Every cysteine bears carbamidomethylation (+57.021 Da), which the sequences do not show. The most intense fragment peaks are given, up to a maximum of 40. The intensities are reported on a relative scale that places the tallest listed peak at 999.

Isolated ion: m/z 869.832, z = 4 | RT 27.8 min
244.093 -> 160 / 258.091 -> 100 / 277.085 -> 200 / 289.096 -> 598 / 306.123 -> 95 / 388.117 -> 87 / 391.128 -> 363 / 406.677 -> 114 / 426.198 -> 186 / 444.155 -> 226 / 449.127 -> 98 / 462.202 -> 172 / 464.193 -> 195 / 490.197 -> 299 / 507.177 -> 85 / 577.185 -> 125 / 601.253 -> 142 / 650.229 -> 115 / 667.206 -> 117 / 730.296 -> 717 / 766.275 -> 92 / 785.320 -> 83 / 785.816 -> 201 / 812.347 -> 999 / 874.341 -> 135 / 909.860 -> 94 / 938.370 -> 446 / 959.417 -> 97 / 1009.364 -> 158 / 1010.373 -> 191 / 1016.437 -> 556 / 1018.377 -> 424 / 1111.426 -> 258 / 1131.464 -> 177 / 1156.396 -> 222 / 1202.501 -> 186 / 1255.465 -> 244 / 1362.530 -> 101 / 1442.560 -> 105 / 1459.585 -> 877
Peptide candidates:
* GGEM(ox)VCTEEM(ox)VWCGACQPCADGFPNHCER - 99%
Chemical formula: C138H206N42O50S7
Cleavages seen: 20 of 28
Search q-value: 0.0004
Taxon: Thermoclostridium stercorarium
Neutral mass: 3475.299 Da
Residues whose order the peaks leave open: G1-E3, T7-E9, C16-Q17, P24-N25, C27-R29
Ion assignments:
244.093 -> 160 "b3+" / 258.091 -> 100 "PC internal" / 277.085 -> 200 "EM(ox) internal" / 289.096 -> 598 "CQ internal" / 306.123 -> 95 "?" / 388.117 -> 87 "?" / 391.128 -> 363 "b4+" / 406.677 -> 114 "y6++" / 426.198 -> 186 "b5-CH4SO+" / 444.155 -> 226 "PCAD internal" / 449.127 -> 98 "CGAC internal" / 462.202 -> 172 "a5+" / 464.193 -> 195 "y3+" / 490.197 -> 299 "b5+" / 507.177 -> 85 "TEEM(ox) internal" / 577.185 -> 125 "?" / 601.253 -> 142 "y4+" / 650.229 -> 115 "b6+" / 667.206 -> 117 "?" / 730.296 -> 717 "y12++" / 766.275 -> 92 "?" / 785.320 -> 83 "y13-H2O++" / 785.816 -> 201 "y13-NH3++" / 812.347 -> 999 "y6+" / 874.341 -> 135 "y14++" / 909.860 -> 94 "y15++" / 938.370 -> 446 "y16++" / 959.417 -> 97 "y7+" / 1009.364 -> 158 "b9+" / 1010.373 -> 191 "b9+ isotope" / 1016.437 -> 556 "y8+" / 1018.377 -> 424 "y17++" / 1111.426 -> 258 "y18++" / 1131.464 -> 177 "y9+" / 1156.396 -> 222 "b10+" / 1202.501 -> 186 "y10+" / 1255.465 -> 244 "b11+" / 1362.530 -> 101 "y11+" / 1442.560 -> 105 "y12-NH3+" / 1459.585 -> 877 "y12+"

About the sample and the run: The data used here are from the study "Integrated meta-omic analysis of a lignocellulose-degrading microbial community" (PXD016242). Sample conditions: organism: SEM1b microbial consortium (Ruminiclostridium thermocellum, Coprothermobacter proteolyticus, Methanothermobacter thermautotrophicus and others); material: cells from culture; medium: spruce cellulose medium; time: 38 h. The proteins were cleaved with trypsin. Peptides were fragmented with HCD and the spectra were recorded on Q Exactive.